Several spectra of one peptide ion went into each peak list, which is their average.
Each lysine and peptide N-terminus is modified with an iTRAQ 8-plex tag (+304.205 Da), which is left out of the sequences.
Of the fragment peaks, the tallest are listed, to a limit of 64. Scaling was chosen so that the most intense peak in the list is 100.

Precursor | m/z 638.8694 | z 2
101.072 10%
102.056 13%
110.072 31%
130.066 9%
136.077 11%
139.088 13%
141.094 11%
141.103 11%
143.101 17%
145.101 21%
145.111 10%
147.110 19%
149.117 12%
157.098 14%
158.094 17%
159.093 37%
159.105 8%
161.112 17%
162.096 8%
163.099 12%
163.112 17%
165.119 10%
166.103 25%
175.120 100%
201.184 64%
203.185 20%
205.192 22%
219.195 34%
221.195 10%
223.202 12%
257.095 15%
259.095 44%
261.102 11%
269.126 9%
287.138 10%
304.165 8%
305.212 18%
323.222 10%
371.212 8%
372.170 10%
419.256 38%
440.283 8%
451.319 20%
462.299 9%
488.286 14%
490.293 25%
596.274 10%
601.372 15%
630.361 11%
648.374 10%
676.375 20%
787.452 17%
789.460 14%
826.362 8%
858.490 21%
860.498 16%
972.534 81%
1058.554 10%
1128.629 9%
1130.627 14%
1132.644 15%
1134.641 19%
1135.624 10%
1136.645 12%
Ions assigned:
- 102.06: imm(E)
- 158.09: y1-NH3
- 159.09: imm(W)
- 175.12: y1
- 287.14: y2-NH3
- 304.17: y2
- 305.21: intact tag
- 371.21: int. AWL
- 419.26: b1
- 462.30: a2
- 488.29: y4
- 490.29: b2
- 601.37: y5
- 630.36: parent-NH3++
- 648.37: a3
- 676.38: b3
- 787.45: y6
- 789.46: b4
- 858.49: y7
- 860.50: b5
Candidates:
- NAWLALER 99%
Modifications: only the fixed ones | Chemical formula: C51[13C]7H93N16[15N]O15 | Intensity explained: 36% | Bonds covered: 7 of 7 | Protein match: Multidrug export protein EmrA (emrA, P27303) | Location: 208-215 | Order taken from the database: none

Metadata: Derived from Escherichia coli. Fragmented using HCD.